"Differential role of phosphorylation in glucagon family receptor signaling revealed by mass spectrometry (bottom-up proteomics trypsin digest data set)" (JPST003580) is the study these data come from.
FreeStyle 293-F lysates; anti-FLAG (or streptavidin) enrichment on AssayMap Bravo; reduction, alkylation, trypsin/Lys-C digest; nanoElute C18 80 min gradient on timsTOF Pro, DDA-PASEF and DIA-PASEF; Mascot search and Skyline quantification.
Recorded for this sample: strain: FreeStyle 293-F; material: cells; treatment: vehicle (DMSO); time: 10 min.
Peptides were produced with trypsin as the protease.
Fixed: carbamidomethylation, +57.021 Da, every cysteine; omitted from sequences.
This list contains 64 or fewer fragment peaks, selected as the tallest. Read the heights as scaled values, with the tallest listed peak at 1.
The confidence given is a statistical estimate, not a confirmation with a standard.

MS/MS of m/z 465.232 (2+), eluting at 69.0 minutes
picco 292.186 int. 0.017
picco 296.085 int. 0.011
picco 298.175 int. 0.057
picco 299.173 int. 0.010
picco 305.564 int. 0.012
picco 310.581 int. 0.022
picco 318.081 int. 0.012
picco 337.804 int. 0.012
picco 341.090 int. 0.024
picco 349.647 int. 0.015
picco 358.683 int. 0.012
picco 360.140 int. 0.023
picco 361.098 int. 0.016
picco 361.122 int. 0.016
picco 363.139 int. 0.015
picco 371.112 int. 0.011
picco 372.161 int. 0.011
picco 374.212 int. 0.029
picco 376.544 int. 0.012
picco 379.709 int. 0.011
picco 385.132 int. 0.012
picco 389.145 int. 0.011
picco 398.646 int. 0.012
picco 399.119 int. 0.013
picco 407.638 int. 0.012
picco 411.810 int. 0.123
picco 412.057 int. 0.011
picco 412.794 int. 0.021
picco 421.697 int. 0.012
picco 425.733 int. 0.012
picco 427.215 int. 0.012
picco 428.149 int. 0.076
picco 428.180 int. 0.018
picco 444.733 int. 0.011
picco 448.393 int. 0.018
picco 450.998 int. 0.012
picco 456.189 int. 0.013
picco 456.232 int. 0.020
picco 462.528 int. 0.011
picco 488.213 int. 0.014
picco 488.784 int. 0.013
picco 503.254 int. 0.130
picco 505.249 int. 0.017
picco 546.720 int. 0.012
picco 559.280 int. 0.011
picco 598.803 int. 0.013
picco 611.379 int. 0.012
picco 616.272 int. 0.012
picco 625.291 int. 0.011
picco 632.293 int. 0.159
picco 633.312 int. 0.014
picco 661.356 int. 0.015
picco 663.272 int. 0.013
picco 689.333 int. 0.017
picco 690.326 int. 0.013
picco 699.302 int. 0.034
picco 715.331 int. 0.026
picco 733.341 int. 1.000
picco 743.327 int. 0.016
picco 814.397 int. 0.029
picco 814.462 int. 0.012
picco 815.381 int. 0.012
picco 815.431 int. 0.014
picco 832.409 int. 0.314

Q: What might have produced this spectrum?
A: PVTEEQAR
Confidence in the match: 0.99
Other contenders: none close

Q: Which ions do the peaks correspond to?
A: 298.18: b3; 360.14: int(TEE); 374.21: y3; 427.22: b4; 456.23: precursor-H2O++; 503.25: y4; 632.29: y5; 715.33: y6-H2O; 733.34: y6; 814.40: y7-H2O; 815.38: y7-NH3; 832.41: y7

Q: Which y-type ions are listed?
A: y3, y4, y5, y6 and y7.